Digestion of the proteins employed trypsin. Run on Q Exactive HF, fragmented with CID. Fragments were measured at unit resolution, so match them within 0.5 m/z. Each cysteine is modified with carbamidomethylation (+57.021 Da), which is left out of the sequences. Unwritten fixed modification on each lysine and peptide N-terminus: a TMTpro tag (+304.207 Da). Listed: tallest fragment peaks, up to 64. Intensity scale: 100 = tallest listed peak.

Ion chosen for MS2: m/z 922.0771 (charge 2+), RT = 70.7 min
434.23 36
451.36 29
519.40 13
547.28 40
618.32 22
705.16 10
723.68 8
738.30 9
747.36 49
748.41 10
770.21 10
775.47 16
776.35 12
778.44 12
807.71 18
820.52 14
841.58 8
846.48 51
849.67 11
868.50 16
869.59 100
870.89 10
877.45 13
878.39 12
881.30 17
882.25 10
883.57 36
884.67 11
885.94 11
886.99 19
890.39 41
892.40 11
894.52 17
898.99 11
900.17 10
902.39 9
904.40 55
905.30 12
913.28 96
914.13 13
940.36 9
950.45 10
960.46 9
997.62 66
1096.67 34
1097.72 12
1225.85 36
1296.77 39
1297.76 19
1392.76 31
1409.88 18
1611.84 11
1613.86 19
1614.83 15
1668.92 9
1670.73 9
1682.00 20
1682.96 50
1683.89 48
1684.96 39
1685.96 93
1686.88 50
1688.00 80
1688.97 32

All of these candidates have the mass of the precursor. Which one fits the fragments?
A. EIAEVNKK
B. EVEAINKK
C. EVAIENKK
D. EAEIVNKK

(A)

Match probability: 99%
Assigned peaks:
b1: 434.23
y1: 451.36
a2: 519.40
b2: 547.28
b3: 618.32
b4: 747.36
b4 isotope: 748.41
b5: 846.48
y2: 883.57
y2 isotope: 884.67
precursor-18^2: 913.28
b6: 960.46
y3: 997.62
y4: 1096.67
y4 isotope: 1097.72
y5: 1225.85
y6: 1296.77
y6 isotope: 1297.76
b7: 1392.76
y7: 1409.88